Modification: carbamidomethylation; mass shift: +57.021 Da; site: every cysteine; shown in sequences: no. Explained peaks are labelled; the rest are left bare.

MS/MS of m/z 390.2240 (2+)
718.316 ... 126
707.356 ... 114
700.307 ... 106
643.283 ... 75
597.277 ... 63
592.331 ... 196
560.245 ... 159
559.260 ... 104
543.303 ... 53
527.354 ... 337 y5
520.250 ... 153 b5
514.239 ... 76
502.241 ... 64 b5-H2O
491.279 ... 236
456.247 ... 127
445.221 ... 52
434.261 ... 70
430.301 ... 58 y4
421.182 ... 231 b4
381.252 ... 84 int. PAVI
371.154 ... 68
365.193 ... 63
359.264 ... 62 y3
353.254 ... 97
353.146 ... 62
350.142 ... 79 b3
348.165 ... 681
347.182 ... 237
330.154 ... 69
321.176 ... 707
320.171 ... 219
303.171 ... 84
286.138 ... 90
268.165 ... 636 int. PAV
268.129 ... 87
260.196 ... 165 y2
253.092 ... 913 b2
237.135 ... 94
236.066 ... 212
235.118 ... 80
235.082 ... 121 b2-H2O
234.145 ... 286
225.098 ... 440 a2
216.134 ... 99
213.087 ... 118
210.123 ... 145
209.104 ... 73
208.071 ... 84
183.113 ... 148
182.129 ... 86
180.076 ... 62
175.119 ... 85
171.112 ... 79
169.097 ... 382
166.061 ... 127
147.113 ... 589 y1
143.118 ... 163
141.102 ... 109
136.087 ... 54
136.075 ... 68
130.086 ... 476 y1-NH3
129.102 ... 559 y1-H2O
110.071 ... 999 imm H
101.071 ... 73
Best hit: DHPAVIK
Estimated probability: 99%
Chemical formula: C35H58N10O10
Calculated monoisotopic mass: 778.4337 Da
Precursor mass error: -0.4 ppm
Matched intensity: 47%
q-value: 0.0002
Looks chimeric with: QVHPDTGISSK (3+, m/z 390.20): y2 234.145, y3 321.176, b3 365.193, y4 434.261, y5 491.279, y6 592.331, y7 707.356

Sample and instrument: Proteins were subjected to digestion with trypsin. Acquired on Orbitrap Fusion Lumos.